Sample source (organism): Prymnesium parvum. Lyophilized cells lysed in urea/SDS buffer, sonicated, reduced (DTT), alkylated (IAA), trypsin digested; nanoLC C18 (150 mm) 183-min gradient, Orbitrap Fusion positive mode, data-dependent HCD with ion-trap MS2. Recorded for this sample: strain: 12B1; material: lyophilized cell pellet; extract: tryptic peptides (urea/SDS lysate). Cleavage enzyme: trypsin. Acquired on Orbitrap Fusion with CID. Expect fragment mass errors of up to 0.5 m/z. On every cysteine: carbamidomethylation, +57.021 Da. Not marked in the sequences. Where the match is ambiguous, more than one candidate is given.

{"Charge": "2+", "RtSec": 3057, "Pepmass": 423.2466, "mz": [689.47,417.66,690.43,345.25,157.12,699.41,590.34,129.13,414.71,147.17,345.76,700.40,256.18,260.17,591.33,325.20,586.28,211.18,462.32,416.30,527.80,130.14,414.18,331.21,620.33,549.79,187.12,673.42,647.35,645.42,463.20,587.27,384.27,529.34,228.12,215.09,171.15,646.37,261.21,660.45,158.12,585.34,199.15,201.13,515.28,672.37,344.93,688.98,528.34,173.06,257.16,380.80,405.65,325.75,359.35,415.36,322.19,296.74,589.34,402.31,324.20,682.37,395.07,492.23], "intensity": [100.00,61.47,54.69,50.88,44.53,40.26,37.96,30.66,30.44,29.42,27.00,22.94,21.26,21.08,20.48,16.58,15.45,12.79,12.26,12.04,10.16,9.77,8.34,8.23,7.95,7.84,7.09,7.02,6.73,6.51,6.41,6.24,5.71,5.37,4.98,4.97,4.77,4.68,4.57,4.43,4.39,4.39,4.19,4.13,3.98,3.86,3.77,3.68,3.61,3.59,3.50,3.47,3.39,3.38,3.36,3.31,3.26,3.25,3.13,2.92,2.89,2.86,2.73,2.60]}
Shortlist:
1. GVVQMAIK, probability 0.99
Modifications: none | Molecular formula: C37H68N10O10S | Precursor mass error: -6.4 ppm | Matched intensity: 62% | Bond coverage: 6 of 7 | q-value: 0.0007 | Source protein: Beta-adaptin appendage C-terminal subdomain domain-containing protein (AB1Y20_007749, A0AB34IUV0) | Species: Prymnesium parvum | Neutral mass: 844.479 Da
Fragment ions: 129.13 = a2 | 147.17 = y1 | 157.12 = b2 | 228.12 = a3 | 256.18 = b3 | 260.17 = y2 | 331.21 = y3 | 345.25 = y6²⁺ | 384.27 = b4 | 414.71 = precursor-H2O²⁺ | 462.32 = y4 | 515.28 = b5 | 586.28 = b6 | 587.27 = b6 13C | 590.34 = y5 | 672.37 = y6-NH3 | 682.37 = b7-NH3 | 689.47 = y6 | 690.43 = y6 13C | 699.41 = b7 | 700.40 = b7 13C